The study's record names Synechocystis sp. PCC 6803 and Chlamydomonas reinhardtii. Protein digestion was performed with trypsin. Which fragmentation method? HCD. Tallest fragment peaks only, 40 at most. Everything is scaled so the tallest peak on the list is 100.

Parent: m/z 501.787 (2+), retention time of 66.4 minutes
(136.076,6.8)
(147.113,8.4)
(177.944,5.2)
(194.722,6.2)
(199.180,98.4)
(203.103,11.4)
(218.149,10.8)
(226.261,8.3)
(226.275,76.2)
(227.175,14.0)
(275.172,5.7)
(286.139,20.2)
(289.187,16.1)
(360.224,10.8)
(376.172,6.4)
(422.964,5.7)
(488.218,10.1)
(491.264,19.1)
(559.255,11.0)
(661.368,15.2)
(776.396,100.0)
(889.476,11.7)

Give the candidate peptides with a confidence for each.
LIDGIMAAAK (prob. 0.99)

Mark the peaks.
- y1+, 147.113
- a2+, 199.180
- y2+, 218.149
- b2+, 227.175
- int. IDG, 286.139
- y3+, 289.187
- y4+, 360.224
- y5+, 491.264
- y7+, 661.368
- y8+, 776.396
- y9+, 889.476

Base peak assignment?
The peak at m/z 776.396 is y8+: the last 8 residues (DGIMAAAK), charge 1+.

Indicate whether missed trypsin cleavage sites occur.
No.

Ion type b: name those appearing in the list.
b2.